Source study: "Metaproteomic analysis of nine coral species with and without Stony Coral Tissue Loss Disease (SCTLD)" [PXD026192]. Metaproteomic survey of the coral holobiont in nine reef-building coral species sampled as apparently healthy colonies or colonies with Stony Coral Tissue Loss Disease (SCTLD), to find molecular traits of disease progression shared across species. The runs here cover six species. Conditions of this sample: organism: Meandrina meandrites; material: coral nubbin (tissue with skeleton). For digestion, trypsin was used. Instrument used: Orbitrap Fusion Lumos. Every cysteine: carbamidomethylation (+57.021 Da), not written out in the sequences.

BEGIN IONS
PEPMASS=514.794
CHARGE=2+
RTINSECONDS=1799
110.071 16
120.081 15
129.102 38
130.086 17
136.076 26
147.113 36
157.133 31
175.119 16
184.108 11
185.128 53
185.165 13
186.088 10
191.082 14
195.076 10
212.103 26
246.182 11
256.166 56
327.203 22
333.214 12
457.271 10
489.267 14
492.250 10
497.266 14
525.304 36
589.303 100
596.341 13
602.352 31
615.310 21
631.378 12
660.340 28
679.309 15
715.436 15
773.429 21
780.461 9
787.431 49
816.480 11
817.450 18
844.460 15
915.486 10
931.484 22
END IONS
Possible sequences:
  IAALAPPTM(+15.99)K (probable)
Mods: oxidation on M9 | Molecular formula: C46H81N11O13S | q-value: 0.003 | Precursor neutral mass: 1027.573 Da | Peptide ends: one end was not made by the enzyme
Annotation:
- 147.113: y1
- 492.250: y4
- 589.303: y5
- 660.340: y6
- 773.429: y7
- 844.460: y8
- 185.128: b2
- 256.166: b3
- 129.102: y1-H2O
- 130.086: y1-NH3
- 525.304: y5-CH4SO
- 596.341: y6-CH4SO
- 780.461: y8-CH4SO
- 157.133: a2
- 327.203: internal AALA